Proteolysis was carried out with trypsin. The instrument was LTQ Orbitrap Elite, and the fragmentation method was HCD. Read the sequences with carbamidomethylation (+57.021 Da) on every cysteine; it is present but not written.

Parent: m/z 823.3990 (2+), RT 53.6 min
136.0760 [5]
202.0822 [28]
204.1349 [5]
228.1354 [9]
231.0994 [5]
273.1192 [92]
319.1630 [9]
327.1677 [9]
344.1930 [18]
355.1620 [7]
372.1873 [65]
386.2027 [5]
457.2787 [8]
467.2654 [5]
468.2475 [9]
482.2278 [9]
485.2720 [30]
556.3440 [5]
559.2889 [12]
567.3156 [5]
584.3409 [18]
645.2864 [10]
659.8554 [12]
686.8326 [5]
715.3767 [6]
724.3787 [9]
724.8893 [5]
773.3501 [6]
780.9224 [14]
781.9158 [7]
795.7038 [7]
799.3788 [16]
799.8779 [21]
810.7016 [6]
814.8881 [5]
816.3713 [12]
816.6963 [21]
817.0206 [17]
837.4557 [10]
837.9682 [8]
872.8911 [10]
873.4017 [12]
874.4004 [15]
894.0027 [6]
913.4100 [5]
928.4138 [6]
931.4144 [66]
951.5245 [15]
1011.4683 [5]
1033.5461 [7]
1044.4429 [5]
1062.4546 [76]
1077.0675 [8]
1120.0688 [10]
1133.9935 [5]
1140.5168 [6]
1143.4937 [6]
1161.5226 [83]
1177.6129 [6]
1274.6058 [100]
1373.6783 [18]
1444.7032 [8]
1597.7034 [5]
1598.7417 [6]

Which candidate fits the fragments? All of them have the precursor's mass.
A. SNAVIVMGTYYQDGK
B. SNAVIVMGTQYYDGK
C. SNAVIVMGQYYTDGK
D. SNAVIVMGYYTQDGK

Best fit: B

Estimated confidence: 0.99
Peak annotations: 1274.6058: y11, 273.1192: b3, 1161.5226: y10, 1062.4546: y9, 931.4144: y8, 372.1873: b4, 485.2720: b5, 202.0822: b2, 344.1930: a4, 1373.6783: y12, 584.3409: b6, 874.4004: y7, 645.2864: y5, 482.2278: y4, 468.2475: b5-NH3, 319.1630: y3, 457.2787: a5, 1444.7032: y13, 355.1620: b4-NH3, 773.3501: y6, 715.3767: b7, 136.0760: imm. Y, 467.2654: b5-H2O, 204.1349: y2, 1044.4429: y9-H2O, 814.8881: parent-NH3++, 567.3156: b6-NH3, 913.4100: y8-H2O, 556.3440: a6